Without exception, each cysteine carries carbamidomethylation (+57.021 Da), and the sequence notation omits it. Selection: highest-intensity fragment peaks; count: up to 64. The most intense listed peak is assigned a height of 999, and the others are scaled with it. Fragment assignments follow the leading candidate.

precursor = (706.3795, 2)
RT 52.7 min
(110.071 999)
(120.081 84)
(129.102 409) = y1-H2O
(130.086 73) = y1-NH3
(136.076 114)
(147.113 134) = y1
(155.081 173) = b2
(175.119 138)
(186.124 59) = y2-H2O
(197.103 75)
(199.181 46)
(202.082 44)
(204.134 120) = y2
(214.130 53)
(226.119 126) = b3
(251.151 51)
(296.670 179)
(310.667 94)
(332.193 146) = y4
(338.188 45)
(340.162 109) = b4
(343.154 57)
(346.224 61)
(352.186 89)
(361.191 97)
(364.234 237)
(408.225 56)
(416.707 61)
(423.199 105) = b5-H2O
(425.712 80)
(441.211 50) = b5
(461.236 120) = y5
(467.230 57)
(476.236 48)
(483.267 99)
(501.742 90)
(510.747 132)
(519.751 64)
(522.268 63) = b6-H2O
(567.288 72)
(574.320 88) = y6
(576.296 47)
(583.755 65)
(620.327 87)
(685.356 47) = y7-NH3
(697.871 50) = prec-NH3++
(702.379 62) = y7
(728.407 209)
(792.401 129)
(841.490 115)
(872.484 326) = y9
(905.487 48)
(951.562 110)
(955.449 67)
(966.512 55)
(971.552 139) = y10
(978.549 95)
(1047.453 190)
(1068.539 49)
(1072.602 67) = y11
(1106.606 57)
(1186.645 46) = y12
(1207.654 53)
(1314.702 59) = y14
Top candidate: PGANTVGLQIEGAGK 99%
Theoretical neutral mass: 1410.7467 Da | Precursor error: -1.6 ppm | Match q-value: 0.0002 | Precursor neutral mass: 1410.744 Da | Stretches of unproven order: G7-L8, G12-A13

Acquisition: Proteins were digested with trypsin. Run on Orbitrap Exploris 480, fragmented with HCD.